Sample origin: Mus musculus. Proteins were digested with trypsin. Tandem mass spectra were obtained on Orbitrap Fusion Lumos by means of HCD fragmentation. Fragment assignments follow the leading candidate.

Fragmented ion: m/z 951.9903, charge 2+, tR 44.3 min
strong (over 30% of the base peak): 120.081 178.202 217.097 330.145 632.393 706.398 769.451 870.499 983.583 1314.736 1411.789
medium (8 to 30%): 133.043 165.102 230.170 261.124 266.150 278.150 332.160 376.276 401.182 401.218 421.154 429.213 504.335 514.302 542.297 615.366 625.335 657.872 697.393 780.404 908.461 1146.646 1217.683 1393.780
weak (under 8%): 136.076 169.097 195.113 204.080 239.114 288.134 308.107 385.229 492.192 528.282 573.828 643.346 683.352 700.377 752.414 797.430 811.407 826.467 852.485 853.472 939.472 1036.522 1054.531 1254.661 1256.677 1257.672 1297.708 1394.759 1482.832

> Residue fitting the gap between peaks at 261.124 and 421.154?
Gap 160.030: cysteine (C) with carbamidomethylation, residue mass 160.031.

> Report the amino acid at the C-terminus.
Lysine, symbol K.

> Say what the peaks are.
376.276: y1 +K(+229.16), 504.335: y2 +Q, 632.393: y3 +Q, 769.451: y4 +H, 870.499: y5 +T, 983.583: y6 +L, 1146.646: y7 +Y, 573.828: y7 2+, 1217.683: y8 +A, 1314.736: y9 +P, 657.872: y9 2+, 1411.789: y10 +P, 706.398: y10 2+, 1482.832: y11 +A, 261.124: b2 +(+42.01)-AF, 421.154: b3 +C(+57.02), 492.192: b4 +A, 615.366: y3-NH3, 852.485: y5-H2O, 853.472: y5-NH3, 1297.708: y9-NH3, 1393.780: y10-H2O, 1394.759: y10-NH3, 697.393: y10-H2O 2+, 169.097: int. AP, 195.113: int. PP, 239.114: int. TH, 266.150: int. APP, 308.107: int. FC(+57.02), 332.160: int. PAY, 429.213: int. PPAY, 542.297: int. PPAYL, 643.346: int. PPAYLT, 683.352: int. PAYLTH, 120.081: Imm-F, 133.043: Imm-C(cam), 136.076: Imm-Y, 230.170: cleaved tag

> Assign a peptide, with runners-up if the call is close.
- (+42.01)-AFC(+57.02)APPAYLTHQQK(+229.16) | 0.99

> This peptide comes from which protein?
NADH dehydrogenase [ubiquinone] 1 beta subcomplex subunit 9 (Ndufb9, Q9CQJ8), residues 2 to 15.

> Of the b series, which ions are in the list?
b2, b3 and b4.

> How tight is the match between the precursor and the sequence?
Calculated m/z 951.9903 implies an error of 0.0 ppm.